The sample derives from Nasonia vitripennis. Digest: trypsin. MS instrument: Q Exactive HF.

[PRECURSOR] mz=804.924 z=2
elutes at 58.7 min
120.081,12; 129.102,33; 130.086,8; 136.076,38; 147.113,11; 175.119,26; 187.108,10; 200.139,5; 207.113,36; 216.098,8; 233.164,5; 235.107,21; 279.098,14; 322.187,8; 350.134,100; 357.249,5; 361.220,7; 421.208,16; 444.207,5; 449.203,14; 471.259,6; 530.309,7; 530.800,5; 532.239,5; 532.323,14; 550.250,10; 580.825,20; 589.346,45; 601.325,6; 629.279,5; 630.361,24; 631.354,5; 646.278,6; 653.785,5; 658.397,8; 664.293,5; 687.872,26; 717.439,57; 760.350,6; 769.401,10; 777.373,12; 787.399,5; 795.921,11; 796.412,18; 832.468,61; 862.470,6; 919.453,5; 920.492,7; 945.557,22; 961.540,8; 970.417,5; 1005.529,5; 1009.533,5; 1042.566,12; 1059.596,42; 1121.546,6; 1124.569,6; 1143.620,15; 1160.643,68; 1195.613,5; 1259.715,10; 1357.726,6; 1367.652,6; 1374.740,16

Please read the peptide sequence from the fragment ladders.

The 2+ precursor at m/z 804.924 corresponds to a neutral mass of 1607.833 Da.

The y-ion series, read from the C-terminus, with a start of 19.018 (water plus a proton):
y1 175.119: +156.101 = R
y2 322.187: +147.068 = F
y4 532.323: +210.136 = perhaps L/I + P (order unknown)
y5 589.346: +57.023 = G
y6 717.439: +128.093 = K
y7 832.468: +115.029 = D
y8 945.557: +113.089 = L/I
y9 1059.596: +114.039 = N
y10 1160.643: +101.047 = T
y11 1259.715: +99.072 = V
y12 1374.740: +115.025 = D
Remaining mass between the last y ion and MH+: 234.10 = perhaps A + Y, or F + S, or H + P (order unknown)

Take a proton (1.007) as the start and read the b series from the N-terminus:
b2 235.107: +234.100 = perhaps A + Y, or F + S, or H + P (order unknown)
b3 350.134: +115.027 = D
b4 449.203: +99.069 = V
b5 550.250: +101.047 = T
b6 664.293: +114.043 = N
b7 777.373: +113.080 = L/I

Together the steps give <234.100>DVTNLDKG<210.136>FR, with each open stretch written as its mass. Any L could be I.

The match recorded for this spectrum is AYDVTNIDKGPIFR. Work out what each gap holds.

- AY: calculated 234.100, observed 234.100
- PI: calculated 210.137, observed 210.136
Peptide mass: 1607.831 Da (calculated).

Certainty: firm
Peak assignments: 175.119 -> y1; 322.187 -> y2; 532.323 -> y4; 589.346 -> y5; 717.439 -> y6; 832.468 -> y7; 945.557 -> y8; 1059.596 -> y9; 1160.643 -> y10; 580.825 -> y10^2; 1259.715 -> y11; 630.361 -> y11^2; 1374.740 -> y12; 687.872 -> y12^2; 769.401 -> y13^2; 235.107 -> b2; 350.134 -> b3; 449.203 -> b4; 550.250 -> b5; 664.293 -> b6; 777.373 -> b7; 1042.566 -> y9-NH3; 1143.620 -> y10-NH3; 532.239 -> b5-H2O; 646.278 -> b6-H2O; 760.350 -> b7-NH3; 207.113 -> a2; 421.208 -> a4; 795.921 -> prec-H2O^2; 796.412 -> prec-NH3^2; 216.098 -> int(TN); 279.098 -> int(YD); 444.207 -> int(TNID); 471.259 -> int(NIDK); 120.081 -> immonium F; 136.076 -> immonium Y